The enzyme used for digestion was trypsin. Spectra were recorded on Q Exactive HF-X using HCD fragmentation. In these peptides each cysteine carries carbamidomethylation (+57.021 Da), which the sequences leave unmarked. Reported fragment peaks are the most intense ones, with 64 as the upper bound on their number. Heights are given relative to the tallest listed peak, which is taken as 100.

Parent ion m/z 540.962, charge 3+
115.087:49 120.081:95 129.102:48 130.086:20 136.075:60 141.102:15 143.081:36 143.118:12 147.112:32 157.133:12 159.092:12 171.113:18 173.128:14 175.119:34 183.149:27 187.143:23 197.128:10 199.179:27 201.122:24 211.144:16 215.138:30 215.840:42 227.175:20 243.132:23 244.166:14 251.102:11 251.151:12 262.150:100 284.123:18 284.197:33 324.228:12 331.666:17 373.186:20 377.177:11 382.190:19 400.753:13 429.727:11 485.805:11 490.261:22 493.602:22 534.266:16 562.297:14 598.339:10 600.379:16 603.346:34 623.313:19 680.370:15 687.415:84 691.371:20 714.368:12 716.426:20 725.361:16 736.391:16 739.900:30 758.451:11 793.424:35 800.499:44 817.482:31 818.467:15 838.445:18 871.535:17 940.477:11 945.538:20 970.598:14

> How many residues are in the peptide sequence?
A total of 15 residues.

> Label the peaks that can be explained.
[(175.119, "y1 +R"), (262.150, "y2 +S"), (377.177, "y3 +D"), (490.261, "y4 +I"), (603.346, "y5 +L"), (716.426, "y6 +L"), (817.482, "y7 +T"), (945.538, "y8 +Q"), (598.339, "y10^2+ +LH"), (691.371, "y12^2+ +AD"), (739.900, "y13^2+ +P"), (493.602, "y13^3+"), (143.081, "b2 +AA"), (680.370, "b13^2+"), (115.087, "a2"), (284.123, "int(PAD)"), (534.266, "int(PADLH)")]

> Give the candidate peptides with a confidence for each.
AAPADLHQTLLIDSR
How sure: confident